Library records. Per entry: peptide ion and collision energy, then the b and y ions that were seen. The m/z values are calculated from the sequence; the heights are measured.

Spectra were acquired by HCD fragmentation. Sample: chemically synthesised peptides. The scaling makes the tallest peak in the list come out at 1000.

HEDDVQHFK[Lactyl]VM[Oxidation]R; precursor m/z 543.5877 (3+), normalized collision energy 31
134.058  18 [b2++],
175.119  439 [y1],
267.109  184 [b2],
322.154  26 [y2],
382.136  26 [b3],
384.707  59 [y5++],
421.223  1000 [y3],
431.178  220 [b7++],
497.163  120 [b4],
504.712  66 [b8++],
517.266  127 [y7++],
596.231  50 [b5],
604.770  40 [b9++],
621.339  41 [y4],
624.314  179 [y9++],
681.827  125 [y10++],
724.290  200 [b6],
727.822  39 [b11++],
746.348  87 [y11++],
768.407  129 [y5],
861.349  29 [b7],
905.466  109 [y6]

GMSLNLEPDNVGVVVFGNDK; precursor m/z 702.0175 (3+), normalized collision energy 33
147.113  139 [y1],
189.069  113 [b2],
262.140  137 [y2],
276.101  115 [b3],
376.183  144 [y3],
389.185  62 [b4],
433.204  551 [y4],
503.228  36 [b5],
580.273  1000 [y5],
616.312  81 [b6],
679.341  894 [y6],
680.349  248 [y13++],
745.355  64 [b7],
778.409  811 [y7],
877.478  240 [y8],
914.976  43 [y17++],
934.499  852 [y9],
1033.568  48 [y10],
1071.478  138 [b10],
1227.567  130 [b12],
1326.636  41 [b13],
1359.690  83 [y13]

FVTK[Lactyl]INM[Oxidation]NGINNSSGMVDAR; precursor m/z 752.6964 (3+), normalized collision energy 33
175.119  504 [y1],
246.156  1000 [y2],
247.144  447 [b2],
348.192  79 [b3],
361.183  190 [y3],
460.251  160 [y4],
648.313  461 [y6],
735.345  652 [y7],
822.377  441 [y8],
936.420  336 [y9],
1050.463  596 [y10],
1163.547  99 [y11]

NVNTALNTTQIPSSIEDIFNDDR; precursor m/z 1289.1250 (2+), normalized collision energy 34
175.119  410 [y1],
214.119  141 [b2],
290.146  327 [y2],
328.162  68 [b3],
429.209  94 [b4],
500.246  115 [b5],
666.284  187 [y5],
779.368  242 [y6],
1023.438  84 [y8],
1223.554  107 [y10],
1407.639  1000 [y12],
1520.723  201 [y13],
1749.829  104 [y15]

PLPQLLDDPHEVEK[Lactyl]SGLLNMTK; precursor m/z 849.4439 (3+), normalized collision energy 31
147.113  69 [y1],
211.144  749 [b2],
248.160  595 [y2],
379.201  298 [y3],
436.255  108 [b4],
493.244  137 [y4],
719.412  212 [y6],
776.433  375 [y7],
777.451  422 [b7],
779.401  426 [y13++],
827.927  229 [y14++],
863.466  258 [y8],
885.441  292 [y15++],
999.496  712 [y17++],
1056.038  560 [y18++],
1063.582  188 [y9],
1168.594  720 [y20++],
1192.624  324 [y10],
1291.693  76 [y11],
1420.735  1000 [y12]

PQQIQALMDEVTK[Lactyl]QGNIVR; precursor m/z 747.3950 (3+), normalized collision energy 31
175.119  1000 [y1],
226.119  422 [b2],
274.187  206 [y2],
354.177  437 [b3],
443.759  116 [y7++],
467.261  321 [b4],
494.283  144 [y8++],
501.314  49 [y4],
558.336  781 [y5],
595.320  214 [b5],
666.357  982 [b6],
686.394  990 [y6],
779.441  315 [b7],
886.510  510 [y7],
910.482  145 [b8],
944.004  45 [y16++],
983.999  104 [b17++],
987.558  796 [y8],
1025.508  105 [b9],
1033.533  18 [b18++],
1086.627  96 [y9],
1154.551  243 [b10],
1215.669  105 [y10],
1253.620  46 [b11],
1330.696  25 [y11],
1354.667  59 [b12]

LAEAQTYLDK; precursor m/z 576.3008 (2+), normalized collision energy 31
147.113  350 [y1],
185.128  1000 [b2],
262.140  202 [y2],
314.171  167 [b3],
320.171  29 [y5++],
375.224  343 [y3],
384.200  33 [y6++],
385.208  98 [b4],
519.759  5 [y9++],
538.287  175 [y4],
639.335  308 [y5],
767.393  255 [y6],
777.378  45 [b7],
838.430  426 [y7],
967.473  768 [y8],
1038.510  405 [y9]

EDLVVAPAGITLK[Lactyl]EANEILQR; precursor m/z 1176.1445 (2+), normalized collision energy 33
175.119  88 [y1],
245.077  332 [b2],
303.178  58 [y2],
358.161  536 [b3],
416.262  106 [y3],
457.229  299 [b4],
529.346  91 [y4],
556.298  74 [b5],
627.335  31 [b6],
643.359  6 [y10++],
658.388  43 [y5],
724.388  6 [b7],
772.431  81 [y6],
795.425  9 [b8],
843.468  196 [y7],
852.446  10 [b9],
862.981  61 [y15++],
898.499  23 [y16++],
972.511  237 [y8],
1066.578  14 [b11],
1172.627  276 [y9],
1285.711  144 [y10],
1386.759  406 [y11],
1499.843  71 [y12],
1556.864  167 [y13],
1627.901  74 [y14],
1724.954  1000 [y15],
1795.991  295 [y16],
1895.060  103 [y17]

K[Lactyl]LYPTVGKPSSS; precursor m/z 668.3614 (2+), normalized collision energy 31
193.082  10 [y2],
280.114  66 [y3],
314.207  902 [b2],
377.167  283 [y4],
416.234  12 [b7++],
430.230  78 [y9++],
477.271  679 [b3],
505.262  135 [y5],
511.761  146 [y10++],
562.283  278 [y6],
661.352  61 [y7],
675.371  31 [b5],
762.399  97 [y8],
774.440  12 [b6],
859.452  1000 [y9],
1022.515  491 [y10]

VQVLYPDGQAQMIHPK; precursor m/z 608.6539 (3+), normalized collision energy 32
147.113  42 [y1],
228.134  1000 [b2],
244.166  501 [y2],
313.178  37 [y5++],
327.203  321 [b3],
381.224  129 [y3],
440.287  67 [b4],
494.309  98 [y4],
505.266  33 [y9++],
603.350  72 [b5],
611.306  439 [y11++],
625.349  139 [y5],
692.838  325 [y12++],
749.380  9 [y13++],
753.408  74 [y6],
798.914  29 [y14++],
824.445  187 [y7],
952.503  33 [y8],
1000.510  12 [b9],
1009.525  104 [y9],
1124.552  79 [y10],
1221.604  300 [y11],
1384.668  21 [y12]

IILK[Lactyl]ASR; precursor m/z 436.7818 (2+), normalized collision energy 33
175.119  193 [y1],
227.175  185 [b2],
262.151  38 [y2],
267.156  18 [y4++],
323.698  56 [y5++],
333.188  135 [y3],
533.304  296 [y4],
646.388  1000 [y5],
759.472  223 [y6]

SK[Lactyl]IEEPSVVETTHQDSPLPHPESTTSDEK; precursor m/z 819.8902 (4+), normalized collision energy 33
147.113  70 [y1],
276.155  78 [y2],
288.155  465 [b2],
401.239  94 [b3],
530.282  28 [b4],
614.278  53 [y11++],
659.325  25 [b5],
755.375  88 [b13++],
762.862  71 [y14++],
767.342  39 [y7],
820.376  1000 [y15++],
873.412  151 [y24+++],
884.405  24 [y16++],
952.935  21 [y17++],
993.437  222 [y9],
1003.458  36 [y18++],
1053.982  37 [y19++],
1118.504  62 [y20++],
1168.038  74 [y21++],
1227.549  85 [y11],
1261.088  41 [y23++],
1309.615  47 [y24++]